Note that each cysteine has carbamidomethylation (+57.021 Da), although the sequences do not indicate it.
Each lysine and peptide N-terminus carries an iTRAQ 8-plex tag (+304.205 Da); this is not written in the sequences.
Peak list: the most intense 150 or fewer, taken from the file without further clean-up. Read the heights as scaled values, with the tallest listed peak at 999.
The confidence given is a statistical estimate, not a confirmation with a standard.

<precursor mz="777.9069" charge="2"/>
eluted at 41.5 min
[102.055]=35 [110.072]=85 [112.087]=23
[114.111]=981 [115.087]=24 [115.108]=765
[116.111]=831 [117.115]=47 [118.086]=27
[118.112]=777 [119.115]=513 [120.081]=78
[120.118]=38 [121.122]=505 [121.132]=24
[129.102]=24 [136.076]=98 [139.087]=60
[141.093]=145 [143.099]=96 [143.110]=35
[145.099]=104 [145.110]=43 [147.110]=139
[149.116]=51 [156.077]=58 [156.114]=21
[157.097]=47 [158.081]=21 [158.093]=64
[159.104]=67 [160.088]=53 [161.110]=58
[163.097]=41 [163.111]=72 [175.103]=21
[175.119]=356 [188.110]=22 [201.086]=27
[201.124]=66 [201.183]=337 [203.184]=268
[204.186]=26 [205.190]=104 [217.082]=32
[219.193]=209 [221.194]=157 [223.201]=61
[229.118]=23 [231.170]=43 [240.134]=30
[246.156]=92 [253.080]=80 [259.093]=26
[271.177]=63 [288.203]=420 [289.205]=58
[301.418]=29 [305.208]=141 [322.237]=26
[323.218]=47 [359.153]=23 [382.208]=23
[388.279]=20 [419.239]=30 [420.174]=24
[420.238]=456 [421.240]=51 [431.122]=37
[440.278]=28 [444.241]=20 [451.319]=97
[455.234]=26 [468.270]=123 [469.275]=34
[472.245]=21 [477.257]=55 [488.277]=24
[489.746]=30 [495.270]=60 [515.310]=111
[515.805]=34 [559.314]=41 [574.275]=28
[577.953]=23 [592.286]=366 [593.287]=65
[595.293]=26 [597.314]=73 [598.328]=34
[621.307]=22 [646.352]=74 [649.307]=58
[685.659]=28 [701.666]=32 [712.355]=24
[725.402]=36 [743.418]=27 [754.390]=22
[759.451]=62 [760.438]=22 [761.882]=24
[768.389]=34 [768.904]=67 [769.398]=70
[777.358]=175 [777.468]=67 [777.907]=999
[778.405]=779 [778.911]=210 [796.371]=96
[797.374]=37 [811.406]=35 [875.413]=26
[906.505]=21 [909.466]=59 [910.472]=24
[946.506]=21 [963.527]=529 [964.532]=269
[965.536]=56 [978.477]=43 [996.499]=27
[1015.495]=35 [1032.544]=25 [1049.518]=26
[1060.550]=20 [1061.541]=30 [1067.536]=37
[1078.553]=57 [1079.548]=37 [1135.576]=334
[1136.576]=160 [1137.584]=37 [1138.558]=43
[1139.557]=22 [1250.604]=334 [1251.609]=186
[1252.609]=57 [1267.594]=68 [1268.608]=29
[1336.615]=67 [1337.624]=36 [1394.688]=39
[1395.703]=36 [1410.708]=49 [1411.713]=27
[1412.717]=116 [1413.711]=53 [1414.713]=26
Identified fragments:
* 175.119 = y1
* 288.203 = y2
* 488.277 = y4
* 559.314 = y5
* 646.352 = y6
* 906.505 = y8
* 963.527 = y9
* 1078.553 = y10
* 1135.576 = y11
* 420.238 = b1
* 477.257 = b2
* 592.286 = b3
* 649.307 = b4
* 796.371 = b5
* 909.466 = b6
* 996.499 = b7
* 1067.536 = b8
* 1138.558 = b9
* 1267.594 = b10
* 158.093 = y1-17
* 271.177 = y2-17
* 946.506 = y9-17
* 1060.550 = y10-18
* 1061.541 = y10-17
* 574.275 = b3-18
* 978.477 = b7-18
* 1049.518 = b8-18
* 1250.604 = b10-17
* 768.904 = precursor-18^2
* 769.398 = precursor-17^2
* 777.907 = precursor^2
* 201.086 = int. AE
* 201.124 = int. IS
* 359.153 = int. SAAE
* 102.055 = immonium E
* 112.087 = immonium R-17
* 114.111 = reporter ion
* 115.108 = reporter ion
* 116.111 = reporter ion
* 117.115 = reporter ion
* 118.112 = reporter ion
* 119.115 = reporter ion
* 120.118 = reporter ion
* 121.122 = reporter ion
* 289.205 = y2 13C
* 421.240 = b1 13C
* 593.287 = b3 13C
* 778.405 = precursor^2 13C
* 778.911 = precursor^2 13C2
* 797.374 = b5 13C
* 910.472 = b6 13C
* 964.532 = y9 13C
* 965.536 = y9 13C2
* 1079.548 = y10 13C
* 1136.576 = y11 13C
* 1137.584 = y11 13C2
* 1139.557 = b9 13C
* 1251.609 = b10-17 13C
* 1252.609 = b10-17 13C2
Candidates:
1. DGN(deam)GFISAAELR	0.99
Modifications: deamidation on N3 | Molecular formula: C60[13C]7H107N18[15N]O23 | Calculated monoisotopic mass: 1553.7992 Da | Error: +0.0 ppm | Explained intensity: 69% | Neutral mass: 1553.799 Da | Residues the ladder does not order: none

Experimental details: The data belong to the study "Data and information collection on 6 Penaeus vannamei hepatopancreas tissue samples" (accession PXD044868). Species: Penaeus vannamei. Sample conditions: material: hepatopancreas; treatment: white spot syndrome virus infection; time: 12 h post infection. Proteolysis was carried out with trypsin. Mass spectrometer used: Q Exactive HF.